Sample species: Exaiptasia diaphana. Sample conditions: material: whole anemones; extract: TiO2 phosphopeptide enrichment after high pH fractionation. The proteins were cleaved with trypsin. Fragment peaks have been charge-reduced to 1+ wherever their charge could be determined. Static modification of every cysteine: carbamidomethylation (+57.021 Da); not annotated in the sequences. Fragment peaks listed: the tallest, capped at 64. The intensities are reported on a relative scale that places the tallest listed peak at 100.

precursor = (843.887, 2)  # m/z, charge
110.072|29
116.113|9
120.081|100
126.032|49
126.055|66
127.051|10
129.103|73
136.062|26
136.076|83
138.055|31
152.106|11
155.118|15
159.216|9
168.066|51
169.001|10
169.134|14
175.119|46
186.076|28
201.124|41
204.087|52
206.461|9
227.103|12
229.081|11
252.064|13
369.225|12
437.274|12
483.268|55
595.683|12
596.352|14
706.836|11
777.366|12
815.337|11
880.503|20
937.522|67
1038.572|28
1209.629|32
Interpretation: FS[+79.9663]YGNTGGNLLGGPPR
ID confidence: 60%
Other contenders: FSY[+79.9663]GNTGGNLLGGPPR (40%)
Protein: von Willebrand factor A domain-containing protein 5A (A0A913XKD6)
Residues: 642-657
Species: Exaiptasia diaphana
Ions assigned (first sequence): y_1 = 175.119; y_3 = 369.225; y_5 = 483.268; y_6 = 596.352; y_9 = 880.503; y_10 = 937.522; y_11 = 1038.572; y_13 = 1209.629; immonium F = 120.081; immonium Y = 136.076